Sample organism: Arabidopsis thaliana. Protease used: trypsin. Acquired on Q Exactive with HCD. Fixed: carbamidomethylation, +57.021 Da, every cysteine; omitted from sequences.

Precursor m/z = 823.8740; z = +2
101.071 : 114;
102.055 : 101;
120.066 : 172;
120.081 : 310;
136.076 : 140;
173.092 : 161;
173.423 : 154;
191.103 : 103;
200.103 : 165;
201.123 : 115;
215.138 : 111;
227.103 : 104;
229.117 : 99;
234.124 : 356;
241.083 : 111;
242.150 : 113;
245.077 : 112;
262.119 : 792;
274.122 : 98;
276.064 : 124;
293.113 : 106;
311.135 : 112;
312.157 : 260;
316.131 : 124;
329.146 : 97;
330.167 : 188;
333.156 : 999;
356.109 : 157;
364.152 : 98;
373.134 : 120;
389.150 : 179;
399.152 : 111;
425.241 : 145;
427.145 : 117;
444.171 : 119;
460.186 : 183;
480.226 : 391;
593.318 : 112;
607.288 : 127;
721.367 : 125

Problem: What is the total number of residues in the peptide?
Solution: A total of 14 residues.

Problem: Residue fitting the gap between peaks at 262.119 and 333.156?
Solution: Gap 71.037: alanine (A), residue mass 71.037.

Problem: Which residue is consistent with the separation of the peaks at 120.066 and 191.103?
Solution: The gap is 71.037, which matches alanine (A), residue mass 71.037.

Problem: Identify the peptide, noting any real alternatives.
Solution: NFAFIQYEAQEDAT 99%

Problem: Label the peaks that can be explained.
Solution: 101.071 -> imm. Q, 102.055 -> y1-H2O, 120.066 -> y1, 120.081 -> imm. F, 136.076 -> imm. Y, 173.092 -> y2-H2O, 191.103 -> y2, 200.103 -> int(AQ), 234.124 -> a2, 242.150 -> int(IQ), 245.077 -> int(ED), 262.119 -> b2, 293.113 -> int(YE), 311.135 -> int(EAQ-H2O), 316.131 -> b3-NH3, 329.146 -> int(EAQ), 333.156 -> b3, 364.152 -> int(YEA), 373.134 -> int(QED), 444.171 -> int(AQED), 480.226 -> b4, 721.367 -> b6

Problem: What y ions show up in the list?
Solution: y1 and y2.

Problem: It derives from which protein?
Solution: Serine/arginine-rich splicing factor RS40 (RS40, P92965), residues 132 to 145 (not unique: other genes encoding it, 7).

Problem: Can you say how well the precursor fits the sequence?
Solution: theoretical_mz=823.8703; error=+4.5 ppm.

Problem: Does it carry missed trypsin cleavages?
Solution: Zero missed sites.